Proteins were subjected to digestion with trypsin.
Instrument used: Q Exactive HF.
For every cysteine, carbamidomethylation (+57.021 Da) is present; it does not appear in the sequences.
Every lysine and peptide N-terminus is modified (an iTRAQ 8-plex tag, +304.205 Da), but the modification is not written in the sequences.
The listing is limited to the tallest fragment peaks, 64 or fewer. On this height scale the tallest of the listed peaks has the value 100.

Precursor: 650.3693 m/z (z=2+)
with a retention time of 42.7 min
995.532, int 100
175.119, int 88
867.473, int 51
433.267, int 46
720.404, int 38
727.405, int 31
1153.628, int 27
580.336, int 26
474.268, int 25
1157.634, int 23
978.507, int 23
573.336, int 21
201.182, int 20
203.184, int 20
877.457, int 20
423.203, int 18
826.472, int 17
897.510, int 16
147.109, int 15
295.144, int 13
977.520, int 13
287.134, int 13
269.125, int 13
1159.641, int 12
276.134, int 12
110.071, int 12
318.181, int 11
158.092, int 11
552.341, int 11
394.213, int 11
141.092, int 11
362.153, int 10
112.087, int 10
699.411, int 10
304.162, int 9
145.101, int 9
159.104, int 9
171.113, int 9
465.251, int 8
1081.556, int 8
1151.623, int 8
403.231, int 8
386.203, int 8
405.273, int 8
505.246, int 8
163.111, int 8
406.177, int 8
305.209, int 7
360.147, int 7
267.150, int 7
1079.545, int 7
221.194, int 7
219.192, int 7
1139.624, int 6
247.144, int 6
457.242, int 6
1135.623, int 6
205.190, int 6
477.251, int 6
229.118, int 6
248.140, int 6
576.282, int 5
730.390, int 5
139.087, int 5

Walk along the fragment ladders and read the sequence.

The precursor is at m/z 650.3693, its charge is 2+, and its neutral mass is 1298.724 Da.

y ladder from the C-terminus, baseline water + proton = 19.018:
y1 175.119: +156.101 = R
y2 304.162: +129.043 = E
y3 403.231: +99.069 = V
y4 474.268: +71.037 = A
y5 573.336: +99.068 = V
y6 720.404: +147.068 = F
y7 867.473: +147.069 = F
Going from the last y ion to the whole peptide (MH+): 432.26 = Q with the terminal +304.21

b fragments, read from the N-terminus, starting with one proton (1.007):
b1 433.267: +432.260 = Q with the terminal +304.21
b2 580.336: +147.069 = F
b3 727.405: +147.069 = F
b4 826.472: +99.067 = V
b5 897.510: +71.038 = A
Remaining mass between the last b ion and MH+ - H2O: 384.21 = unidentified residues

The matched peptide is QFFVAVER, calculated mass 1298.729 Da.

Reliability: 99%
Identified fragments: R-NH3 immonium at 112.087 | y1-NH3 at 158.092 | internal VA at 171.113 | y1 at 175.119 | internal VE at 229.118 | internal FV at 247.144 | internal FF-CO at 267.150 | y2-NH3 at 287.134 | internal FF at 295.144 | y2 at 304.162 | internal FVA at 318.181 | y3-NH3 at 386.203 | internal FFV at 394.213 | y3 at 403.231 | a1 at 405.273 | b1 at 433.267 | y4-NH3 at 457.242 | internal FFVA at 465.251 | y4 at 474.268 | a2 at 552.341 | y5 at 573.336 | b2 at 580.336 | a3 at 699.411 | y6 at 720.404 | b3 at 727.405 | b4 at 826.472 | y7 at 867.473 | b5 at 897.510